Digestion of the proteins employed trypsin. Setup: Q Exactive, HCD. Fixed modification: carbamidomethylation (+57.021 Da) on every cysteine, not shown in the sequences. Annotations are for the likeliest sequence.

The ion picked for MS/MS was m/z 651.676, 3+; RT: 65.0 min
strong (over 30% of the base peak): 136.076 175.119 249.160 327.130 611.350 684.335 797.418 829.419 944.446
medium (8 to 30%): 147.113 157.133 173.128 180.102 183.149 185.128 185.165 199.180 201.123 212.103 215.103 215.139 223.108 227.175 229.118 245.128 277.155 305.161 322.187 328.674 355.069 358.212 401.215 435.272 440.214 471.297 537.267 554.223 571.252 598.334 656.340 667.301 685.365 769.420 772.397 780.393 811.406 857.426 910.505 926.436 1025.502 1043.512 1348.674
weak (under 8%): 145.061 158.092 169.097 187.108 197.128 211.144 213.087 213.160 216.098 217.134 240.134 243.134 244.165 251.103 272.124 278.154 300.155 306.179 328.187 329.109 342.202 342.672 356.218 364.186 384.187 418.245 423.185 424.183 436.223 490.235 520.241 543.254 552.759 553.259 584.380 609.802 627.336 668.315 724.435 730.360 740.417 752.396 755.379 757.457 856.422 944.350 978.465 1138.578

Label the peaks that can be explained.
[(175.119, "y(1) +R"), (322.187, "y(2) +F"), (435.272, "y(3) +L"), (598.334, "y(4) +Y"), (685.365, "y(5) +S"), (772.397, "y(6) +S"), (829.419, "y(7) +G"), (944.446, "y(8) +D"), (1043.512, "y(9) +V"), (211.144, "b(2) +IP"), (440.214, "b(4) +DN"), (537.267, "b(5) +P"), (684.335, "b(6) +F"), (797.418, "b(7) +I"), (910.505, "b(8) +L"), (158.092, "y(1)-NH3"), (305.161, "y(2)-NH3"), (418.245, "y(3)-NH3"), (755.379, "y(6)-NH3"), (811.406, "y(7)-H2O"), (926.436, "y(8)-H2O"), (1025.502, "y(9)-H2O"), (1138.578, "y(10)-H2O"), (423.185, "b(4)-NH3"), (520.241, "b(5)-NH3"), (667.301, "b(6)-NH3"), (780.393, "b(7)-NH3"), (183.149, "a(2)"), (656.340, "a(6)"), (769.420, "a(7)"), (145.061, "internal GS"), (185.165, "internal LV-CO"), (187.108, "internal VD-CO"), (199.180, "internal IL-CO"), (212.103, "internal NP"), (213.087, "internal PD"), (213.160, "internal LV"), (215.103, "internal VD"), (217.134, "internal PF-CO"), (223.108, "internal SY-CO"), (227.175, "internal IL"), (245.128, "internal PF"), (249.160, "internal YL-CO"), (251.103, "internal SY"), (272.124, "internal VDG"), (277.155, "internal YL"), (327.130, "internal PDN"), (328.187, "internal LVD"), (358.212, "internal PFI"), (364.186, "internal SYL"), (424.183, "internal PDNP"), (471.297, "internal PFIL"), (571.252, "internal PDNPF"), (136.076, "immonium Y")]

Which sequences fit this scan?
1) IPDNPFILVDGSSYLFR	firm

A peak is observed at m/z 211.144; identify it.
You are looking at b(2) at m/z 211.144, which corresponds to the first 2 residues (IP), charge 1+.